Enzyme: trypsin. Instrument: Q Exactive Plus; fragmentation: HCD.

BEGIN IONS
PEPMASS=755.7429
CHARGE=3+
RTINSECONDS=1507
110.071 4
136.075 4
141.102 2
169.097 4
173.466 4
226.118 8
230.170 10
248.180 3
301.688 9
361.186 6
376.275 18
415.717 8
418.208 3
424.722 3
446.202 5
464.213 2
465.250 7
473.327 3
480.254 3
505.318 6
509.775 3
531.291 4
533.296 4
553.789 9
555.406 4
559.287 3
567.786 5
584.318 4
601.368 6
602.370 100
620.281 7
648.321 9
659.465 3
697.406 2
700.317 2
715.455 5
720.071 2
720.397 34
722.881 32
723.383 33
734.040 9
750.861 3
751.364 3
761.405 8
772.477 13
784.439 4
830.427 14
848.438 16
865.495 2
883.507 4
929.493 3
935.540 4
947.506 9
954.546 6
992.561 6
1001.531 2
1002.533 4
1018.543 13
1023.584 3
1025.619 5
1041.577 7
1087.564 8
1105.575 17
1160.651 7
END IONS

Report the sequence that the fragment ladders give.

In neutral form, the 3+ precursor at m/z 755.7429 has a mass of 2264.207 Da.

y ladder, starting at 19.018 for water plus a proton, read from the C-terminus:
y1 376.275: +357.257 = K(+229.16)
y2 505.318: +129.043 = E
y3 602.370: +97.052 = P
y4 715.455: +113.085 = L/I
y5 772.477: +57.022 = G
y6 935.540: +163.063 = Y
y7 992.561: +57.021 = G
y9 1160.651: +168.090 = maybe A + P; order not shown
From the end of the y ladder to the whole peptide (MH+): 1104.56 = a stretch that the mass alone does not identify

Reading the b ions from the N-terminus, with a proton (1.007) as the start:
b? 533.296: +532.289 = maybe M(+15.99) + R, after taking off the terminal +229.16; order not shown
b? 648.321: +115.025 = D
b? 761.405: +113.084 = L/I
b? 848.438: +87.033 = S
b? 947.506: +99.068 = V
b? 1018.543: +71.037 = A
b? 1105.575: +87.032 = S

So far the sequence reads {532.289}DLSVAS{168.090}GYGLPEK(+229.16), with masses in place of the unread parts. L stands for leucine or isoleucine, which have the same mass.

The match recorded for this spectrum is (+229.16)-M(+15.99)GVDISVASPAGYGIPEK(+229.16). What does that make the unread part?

(+229.16)-M(+15.99)GV accounts for the 532.289 gap (calc. 532.288).
PA accounts for the 168.090 gap (calc. 168.090).
Its calculated mass is 2264.213 Da, and the precursor gives 2264.207.

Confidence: confident, 99%
Fragment matches: 602.370 y3, 376.275 y1, 1105.575 b9, 848.438 b6, 830.427 b6-H2O, 1018.543 b8, 772.477 y5, 230.170 tag ion, 947.506 b7, 648.321 b4, 301.688 y3++, 226.118 PAG internal, 1087.564 b9-H2O, 761.405 b5, 1160.651 y9, 1041.577 b9-CH4SO, 954.546 b8-CH4SO, 992.561 y7, 505.318 y2, 715.455 y4, 446.202 PAGYG internal, 533.296 b3, 935.540 y6, 784.439 b6-CH4SO, 136.075 imm(Y), 169.097 PA internal, 883.507 b7-CH4SO, 929.493 b7-H2O, 559.287 PAGYGI internal, 141.102 PA-CO internal, 697.406 b5-CH4SO